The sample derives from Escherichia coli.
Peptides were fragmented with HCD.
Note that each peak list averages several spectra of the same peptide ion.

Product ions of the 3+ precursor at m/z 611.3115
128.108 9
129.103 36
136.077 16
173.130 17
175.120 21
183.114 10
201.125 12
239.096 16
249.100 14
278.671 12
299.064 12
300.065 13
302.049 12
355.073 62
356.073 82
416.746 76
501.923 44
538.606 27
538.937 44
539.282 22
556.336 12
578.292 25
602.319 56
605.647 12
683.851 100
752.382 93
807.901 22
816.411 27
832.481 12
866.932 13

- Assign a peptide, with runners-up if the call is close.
  VTQHYANADYLPQRR
Chance of being right: 0.99

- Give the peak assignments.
  136.077 = Y immonium, 173.130 = a2, 175.120 = y1, 183.114 = b2-H2O, 201.125 = b2, 278.671 = y4²⁺, 416.746 = y6²⁺, 501.923 = y12³⁺, 556.336 = y4, 578.292 = y14³⁺, 602.319 = y10²⁺, 683.851 = y11²⁺, 752.382 = y12²⁺, 807.901 = y13-NH3²⁺, 816.411 = y13²⁺, 832.481 = y6, 866.932 = y14²⁺